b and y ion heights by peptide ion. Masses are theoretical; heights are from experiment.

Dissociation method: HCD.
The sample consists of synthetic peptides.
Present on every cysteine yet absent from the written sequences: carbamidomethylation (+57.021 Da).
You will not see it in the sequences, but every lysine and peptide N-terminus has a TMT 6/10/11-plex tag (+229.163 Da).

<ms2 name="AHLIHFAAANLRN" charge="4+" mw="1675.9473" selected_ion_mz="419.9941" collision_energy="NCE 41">
<mz>876.469 801.493 729.400 664.434 658.363 587.326 551.350 545.822 516.289 510.303 474.784 438.266 402.246 401.250 332.721 316.859 301.207 289.162 276.179 267.836 219.637 133.061</mz>
<intensity>20 20 50 999 160 190 879 20 330 100 150 709 340 789 60 10 220 200 120 70 60 20</intensity>
<ann>"y8" "b5" "y7" "b4" "y6" "y5" "b3" "b8^2+" "y4" "b7^2+" "b6^2+" "b2" "y3" "b5^2+" "b4^2+" "b6^3+" "b1" "y2" "b3^2+" "b5^3+" "b2^2+" "y1"</ann>
</ms2>

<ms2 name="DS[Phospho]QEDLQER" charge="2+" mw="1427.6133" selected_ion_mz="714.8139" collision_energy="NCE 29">
<mz>1254.509 1125.466 1084.431 997.408 917.432 884.324 789.374 769.297 660.331 640.254 545.304 512.195 432.220 345.197 304.162 175.119</mz>
<intensity>120 50 200 80 310 490 80 160 250 40 999 190 80 559 90 410</intensity>
<ann>"b8" "b7" "y8" "b6" "y7" "b5" "y6" "b4" "y5" "b3" "y4" "b2" "y3" "b1" "y2" "y1"</ann>
</ms2>

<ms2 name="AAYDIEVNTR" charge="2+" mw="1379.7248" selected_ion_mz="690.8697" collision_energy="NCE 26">
<mz>1206.620 1105.573 1080.532 1009.495 991.530 892.461 846.432 763.419 731.405 650.335 618.321 535.308 489.278 372.244 301.207 175.119</mz>
<intensity>110 60 240 150 230 549 90 100 969 999 30 60 380 170 240 110</intensity>
<ann>"b9" "b8" "y9" "y8" "b7" "b6" "y7" "b5" "y6" "b4" "y5" "b3" "y4" "b2" "b1" "y1"</ann>
</ms2>

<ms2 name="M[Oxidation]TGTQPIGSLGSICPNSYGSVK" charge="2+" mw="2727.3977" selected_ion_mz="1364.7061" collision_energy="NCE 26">
<mz>1965.031 1648.824 1497.757 1488.793 1240.619 1231.655 1118.571 1080.589 1031.539 983.536 983.019 974.518 869.493 782.461 764.381 636.322 619.398 562.376 478.253 475.344 377.206 376.276</mz>
<intensity>70 100 160 150 440 200 130 609 100 130 110 470 130 170 999 160 360 100 100 130 140 769</intensity>
<ann>"y17" "b14" "y12" "b13" "y9" "b10" "b9" "y8" "b8" "y7" "y17^2+" "b7" "y6" "y5" "b5" "b4" "y4" "y3" "b2" "y2" "b1" "y1"</ann>
</ms2>

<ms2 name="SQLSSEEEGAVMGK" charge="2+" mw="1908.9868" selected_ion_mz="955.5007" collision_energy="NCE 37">
<mz>1534.726 1477.704 1465.741 1352.656 1346.664 1265.625 1247.595 1178.592 1176.558 1119.537 1049.550 990.494 920.507 861.452 791.465 732.409 663.406 645.377 564.338 558.345 445.261 433.297 376.276 317.202</mz>
<intensity>80 110 90 250 280 150 519 100 360 300 200 390 370 430 629 240 330 500 809 559 999 899 909 609</intensity>
<ann>"b13" "b12" "y12" "y11" "b11" "y10" "b10" "y9" "b9" "b8" "y8" "b7" "y7" "b6" "y6" "b5" "y4" "b4" "y3" "b3" "b2" "y2" "y1" "b1"</ann>
</ms2>

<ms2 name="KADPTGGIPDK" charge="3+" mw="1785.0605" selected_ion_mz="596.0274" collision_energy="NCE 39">
<mz>1085.635 1013.583 916.530 815.482 773.492 758.461 599.863 588.355 564.809 543.321 514.811 491.303 486.300 435.776 387.250 376.276 329.736 294.681 294.218</mz>
<intensity>20 90 10 60 60 10 70 330 20 210 40 50 30 20 999 200 20 60 20</intensity>
<ann>"b7" "y8" "y7" "y6" "b3" "y5" "b8^2+" "y3" "y9^2+" "b7^2+" "b6^2+" "y2" "b5^2+" "b4^2+" "b3^2+" "y1" "b2^2+" "y3^2+" "b1^2+"</ann>
</ms2>

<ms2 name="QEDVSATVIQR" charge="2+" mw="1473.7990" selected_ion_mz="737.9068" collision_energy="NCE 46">
<mz>988.542 960.484 873.515 859.436 788.399 774.447 701.367 687.415 616.378 602.298 515.330 487.271 416.262 358.229 303.178 175.119</mz>
<intensity>60 140 210 220 360 60 280 50 40 999 60 170 80 320 100 979</intensity>
<ann>"y9" "b7" "y8" "b6" "b5" "y7" "b4" "y6" "y5" "b3" "y4" "b2" "y3" "b1" "y2" "y1"</ann>
</ms2>

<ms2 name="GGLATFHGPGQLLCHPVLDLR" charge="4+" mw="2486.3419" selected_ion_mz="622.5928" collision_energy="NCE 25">
<mz>888.464 819.935 787.927 776.450 759.417 739.919 734.393 734.056 712.435 683.377 658.019 626.835 592.645 571.307 485.769 457.258 356.721 288.203</mz>
<intensity>95 143 238 143 143 95 999 904 190 95 48 48 95 95 143 143 95 571</intensity>
<ann>"b15^2+" "b14^2+" "y14^2+" "b6" "y13^2+" "b13^2+" "y20^3+" "b19^3+" "y6" "b12^2+" "b17^3+" "b11^2+" "b15^3+" "y15^3+" "b8^2+" "b7^2+" "y6^2+" "y2"</ann>
</ms2>

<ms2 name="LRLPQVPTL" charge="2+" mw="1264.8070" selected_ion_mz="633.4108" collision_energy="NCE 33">
<mz>936.619 923.567 837.551 767.466 654.382 612.439 567.863 517.340 499.355 468.813 429.271 419.279 355.250 343.254 330.202 233.150 132.102</mz>
<intensity>500 30 130 10 40 70 370 310 70 619 80 350 50 30 999 160 10</intensity>
<ann>"b6" "y8" "b5" "y7" "y6" "b3" "b8^2+" "b7^2+" "b2" "b6^2+" "y4" "b5^2+" "b4^2+" "b1" "y3" "y2" "y1"</ann>
</ms2>

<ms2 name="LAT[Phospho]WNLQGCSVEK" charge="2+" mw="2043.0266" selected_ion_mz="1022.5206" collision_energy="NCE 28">
<mz>1668.765 1449.736 1263.656 1149.614 1136.570 1036.529 1008.512 908.471 895.428 851.449 691.419 604.387 595.305 505.318 414.291 376.276 343.254</mz>
<intensity>50 599 400 310 140 460 190 689 160 170 210 160 150 549 869 999 679</intensity>
<ann>"b12" "y10" "y9" "y8" "b7" "y7" "b6" "y6" "b5" "y5" "y4" "y3" "b3" "y2" "b2" "y1" "b1"</ann>
</ms2>

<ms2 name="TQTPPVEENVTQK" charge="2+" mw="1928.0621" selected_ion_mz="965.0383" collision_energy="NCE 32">
<mz>1598.859 1553.801 1470.800 1425.742 1369.752 1324.695 1272.700 1225.626 1111.583 1076.578 982.541 947.536 853.498 818.493 704.450 685.380 605.382 560.324 504.334 459.276 376.276 331.218</mz>
<intensity>64 64 161 64 967 97 193 64 64 129 97 161 97 129 64 548 290 999 161 451 290 226</intensity>
<ann>"y12" "b12" "y11" "b11" "y10" "b10" "y9" "b9" "b8" "y7" "b7" "y6" "b6" "y5" "y4" "y10^2+" "y3" "b3" "y2" "b2" "y1" "b1"</ann>
</ms2>

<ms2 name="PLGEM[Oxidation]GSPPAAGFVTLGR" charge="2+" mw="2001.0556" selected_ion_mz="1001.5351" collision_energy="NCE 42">
<mz>1229.664 1172.642 1085.610 988.557 917.460 891.505 830.428 820.468 773.406 749.430 692.409 626.371 545.341 497.328 446.272 440.307 345.224 327.223 232.140 175.119</mz>
<intensity>350 130 899 190 220 80 70 180 70 210 90 849 160 859 310 959 320 230 280 999</intensity>
<ann>"y13" "y12" "y11" "y10" "b7" "y9" "b6" "y8" "b5" "y7" "y6" "b4" "y5" "b3" "y4" "b2" "y3" "b1" "y2" "y1"</ann>
</ms2>